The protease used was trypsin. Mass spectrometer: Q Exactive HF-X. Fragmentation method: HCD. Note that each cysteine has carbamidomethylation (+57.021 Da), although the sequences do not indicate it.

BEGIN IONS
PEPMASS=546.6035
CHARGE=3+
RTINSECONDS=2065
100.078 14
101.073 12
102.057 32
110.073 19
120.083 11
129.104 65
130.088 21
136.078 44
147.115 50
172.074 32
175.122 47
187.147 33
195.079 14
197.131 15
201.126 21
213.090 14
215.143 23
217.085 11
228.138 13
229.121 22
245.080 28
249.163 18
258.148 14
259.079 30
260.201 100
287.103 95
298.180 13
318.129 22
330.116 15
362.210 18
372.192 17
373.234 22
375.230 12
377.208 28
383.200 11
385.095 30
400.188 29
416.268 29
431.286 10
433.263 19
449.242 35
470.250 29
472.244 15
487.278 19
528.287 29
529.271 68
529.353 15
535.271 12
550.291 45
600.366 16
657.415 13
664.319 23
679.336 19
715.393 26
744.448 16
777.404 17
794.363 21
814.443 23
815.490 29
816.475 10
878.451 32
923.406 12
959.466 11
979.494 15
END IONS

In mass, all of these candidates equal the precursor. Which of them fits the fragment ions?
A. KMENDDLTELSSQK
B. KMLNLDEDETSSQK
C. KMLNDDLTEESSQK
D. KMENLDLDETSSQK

B.

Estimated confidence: very strong, 99%
What each peak is: 129.104 y1-H2O, 147.115 y1, 550.291 y5, 449.242 y4, 102.057 immonium E, 470.250 b4-NH3, 715.393 b6, 373.234 b3, 130.088 y1-NH3, 794.363 y7, 487.278 b4, 679.336 y6, 362.210 y3, 600.366 b5, 258.148 y2-NH3, 923.406 y8, 101.073 immonium Q, 959.466 b8
Apparently also in the isolation window: ITTLENM[+15.9949]VR (2+, m/z 546.80): 175.122 y1, 215.143 b2, 535.271 y4, 664.319 y5, 777.404 y6, 878.451 y7